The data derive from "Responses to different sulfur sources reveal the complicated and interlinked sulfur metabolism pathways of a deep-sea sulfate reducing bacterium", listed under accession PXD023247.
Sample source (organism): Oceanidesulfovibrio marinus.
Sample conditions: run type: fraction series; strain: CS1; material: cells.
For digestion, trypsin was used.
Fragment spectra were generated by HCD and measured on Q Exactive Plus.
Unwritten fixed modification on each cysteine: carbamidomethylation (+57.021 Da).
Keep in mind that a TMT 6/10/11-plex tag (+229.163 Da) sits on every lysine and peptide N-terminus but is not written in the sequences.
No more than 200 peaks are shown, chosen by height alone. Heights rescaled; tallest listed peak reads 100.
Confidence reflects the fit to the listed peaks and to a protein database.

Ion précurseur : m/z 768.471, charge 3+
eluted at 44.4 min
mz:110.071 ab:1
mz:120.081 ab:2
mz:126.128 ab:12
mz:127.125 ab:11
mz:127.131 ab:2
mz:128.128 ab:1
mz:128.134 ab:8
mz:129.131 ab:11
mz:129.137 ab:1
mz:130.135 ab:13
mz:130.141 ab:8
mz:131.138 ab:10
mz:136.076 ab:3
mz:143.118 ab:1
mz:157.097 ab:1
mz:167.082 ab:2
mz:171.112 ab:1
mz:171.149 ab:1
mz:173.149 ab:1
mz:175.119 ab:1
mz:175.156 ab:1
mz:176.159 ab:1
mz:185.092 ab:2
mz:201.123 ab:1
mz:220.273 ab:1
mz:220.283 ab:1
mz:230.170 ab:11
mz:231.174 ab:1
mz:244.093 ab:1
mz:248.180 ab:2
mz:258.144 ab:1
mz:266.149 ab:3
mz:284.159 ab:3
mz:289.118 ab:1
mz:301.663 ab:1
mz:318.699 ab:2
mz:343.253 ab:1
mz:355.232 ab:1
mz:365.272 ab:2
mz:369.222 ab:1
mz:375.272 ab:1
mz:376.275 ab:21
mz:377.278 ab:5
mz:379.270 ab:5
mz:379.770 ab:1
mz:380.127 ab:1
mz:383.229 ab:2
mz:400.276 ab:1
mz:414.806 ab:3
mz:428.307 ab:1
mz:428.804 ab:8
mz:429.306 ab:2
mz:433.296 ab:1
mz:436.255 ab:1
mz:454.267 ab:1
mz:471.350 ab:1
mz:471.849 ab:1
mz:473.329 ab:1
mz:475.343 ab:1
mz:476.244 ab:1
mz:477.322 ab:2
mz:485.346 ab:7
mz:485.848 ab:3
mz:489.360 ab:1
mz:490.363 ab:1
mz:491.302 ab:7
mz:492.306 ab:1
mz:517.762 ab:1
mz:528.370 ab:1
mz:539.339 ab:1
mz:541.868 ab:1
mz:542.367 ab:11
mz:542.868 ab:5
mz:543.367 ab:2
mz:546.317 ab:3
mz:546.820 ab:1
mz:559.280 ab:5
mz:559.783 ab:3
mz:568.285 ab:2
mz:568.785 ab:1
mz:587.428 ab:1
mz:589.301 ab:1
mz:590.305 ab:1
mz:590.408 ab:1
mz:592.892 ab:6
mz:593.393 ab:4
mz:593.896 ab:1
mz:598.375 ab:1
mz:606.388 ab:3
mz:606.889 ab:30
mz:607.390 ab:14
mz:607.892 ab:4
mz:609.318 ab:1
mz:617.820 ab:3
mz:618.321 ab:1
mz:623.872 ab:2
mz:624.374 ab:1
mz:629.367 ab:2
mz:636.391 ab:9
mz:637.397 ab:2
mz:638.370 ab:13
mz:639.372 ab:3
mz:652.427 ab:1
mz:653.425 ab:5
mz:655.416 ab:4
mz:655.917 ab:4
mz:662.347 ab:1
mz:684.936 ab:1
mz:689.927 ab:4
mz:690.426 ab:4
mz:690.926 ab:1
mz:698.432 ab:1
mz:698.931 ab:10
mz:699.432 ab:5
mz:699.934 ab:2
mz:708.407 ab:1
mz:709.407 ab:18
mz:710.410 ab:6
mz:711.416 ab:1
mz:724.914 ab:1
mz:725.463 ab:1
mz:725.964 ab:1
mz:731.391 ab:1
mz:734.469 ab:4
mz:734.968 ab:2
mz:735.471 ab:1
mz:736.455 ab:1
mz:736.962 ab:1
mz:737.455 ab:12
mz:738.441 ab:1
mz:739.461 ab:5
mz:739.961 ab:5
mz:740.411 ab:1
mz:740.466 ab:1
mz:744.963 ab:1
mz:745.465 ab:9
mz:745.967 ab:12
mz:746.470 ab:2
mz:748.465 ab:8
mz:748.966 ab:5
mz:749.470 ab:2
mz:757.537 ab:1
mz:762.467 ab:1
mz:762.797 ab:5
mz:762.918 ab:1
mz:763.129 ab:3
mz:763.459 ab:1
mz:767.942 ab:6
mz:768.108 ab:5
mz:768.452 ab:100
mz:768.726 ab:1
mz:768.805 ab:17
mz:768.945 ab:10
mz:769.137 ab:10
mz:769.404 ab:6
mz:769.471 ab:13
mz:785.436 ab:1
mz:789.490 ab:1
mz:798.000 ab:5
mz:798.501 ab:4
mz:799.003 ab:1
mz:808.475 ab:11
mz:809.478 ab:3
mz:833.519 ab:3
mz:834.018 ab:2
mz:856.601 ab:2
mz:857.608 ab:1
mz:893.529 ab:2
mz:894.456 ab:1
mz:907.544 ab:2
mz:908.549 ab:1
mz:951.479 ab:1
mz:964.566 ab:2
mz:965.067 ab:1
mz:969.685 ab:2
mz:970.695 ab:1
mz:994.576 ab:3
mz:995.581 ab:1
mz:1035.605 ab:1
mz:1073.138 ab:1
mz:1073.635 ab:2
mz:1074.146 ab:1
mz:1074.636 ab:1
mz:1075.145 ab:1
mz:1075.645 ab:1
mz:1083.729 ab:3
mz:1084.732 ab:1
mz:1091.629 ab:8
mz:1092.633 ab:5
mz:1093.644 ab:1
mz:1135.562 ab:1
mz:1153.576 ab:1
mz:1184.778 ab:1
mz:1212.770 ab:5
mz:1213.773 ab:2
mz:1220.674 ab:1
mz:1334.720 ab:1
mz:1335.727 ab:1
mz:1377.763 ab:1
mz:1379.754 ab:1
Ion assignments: 606.889 = b7^2, 376.275 = y1, 709.407 = y4, 607.390 = b7^2+i, 638.370 = y3, 130.135 = tag reporter, 126.128 = tag reporter, 542.367 = b6^2, 230.170 = whole tag, 129.131 = tag reporter, 127.125 = tag reporter, 808.475 = y5, 698.931 = b9^2, 131.138 = tag reporter, 748.465 = b10^2, 1091.629 = y8, 130.141 = tag reporter, 428.804 = b4^2, 128.134 = tag reporter, 485.346 = b5^2, 491.302 = y2, 710.410 = y4+i, 798.000 = b11^2, 699.432 = b9^2+i, 542.868 = b6^2+i, 748.966 = b10^2+i, 739.461 = b10-H2O^2, 1212.770 = b7, 1092.633 = y8+i, 379.270 = b3^2, 762.797 = p-NH3^3, 739.961 = b10-H2O^2+i, 377.278 = y1+i, 655.416 = b8^2, 798.501 = b11^2+i, 689.927 = b9-H2O^2, 607.892 = b7^2+2i, 690.426 = b9-H2O^2+i, 655.917 = b8^2+i, 485.848 = b5^2+i, 284.159 = internal PSV, 809.478 = y5+i, 546.317 = y8^2, 763.129 = p-NH3^3+i, 833.519 = b12^2, 994.576 = y7, 266.149 = internal PSV-H2O, 639.372 = y3+i, 1083.729 = b6, 834.018 = b12^2+i, 185.092 = internal PS, 907.544 = y6, 1213.773 = b7+i, 856.601 = b4, 429.306 = b4^2+i, 749.470 = b10^2+2i, 964.566 = b14^2, 120.081 = imm. F, 383.229 = internal PSVV, 167.082 = internal PS-H2O, 699.934 = b9^2+2i, 969.685 = b5, 127.131 = tag reporter, 543.367 = b6^2+2i, 762.467 = p-H2O^3, 171.112 = internal GI, 740.466 = b10-H2O^2+2i, 799.003 = b11^2+2i, 757.537 = b3, 231.174 = whole tag+i, 690.926 = b9-H2O^2+2i, 379.770 = b3^2+i, 1220.674 = y9, 128.128 = tag reporter, 908.549 = y6+i, 1184.778 = a7, 995.581 = y7+i, 546.820 = y8^2+i, 598.375 = b7-NH3^2, 587.428 = b1, 1334.720 = y10, 965.067 = b14^2+i, 454.267 = internal PSVVA, 129.137 = tag reporter, 1084.732 = b6+i, 1093.644 = y8+2i, 143.118 = internal GI-CO, 763.459 = p-NH3^3+2i, 492.306 = y2+i, 157.097 = internal PS-CO, 1335.727 = y10+i, 970.695 = b5+i, 711.416 = y4+2i, 857.608 = b4+i, 789.490 = b11-NH3^2, 244.093 = internal NE
Sequence: KGIVLNEPSVVAFDK (very high, 99%)
PTMs: only the fixed ones
Calculated mass: 2302.3869 Da
Explained intensity: 56%
Bond coverage: 13 of 14
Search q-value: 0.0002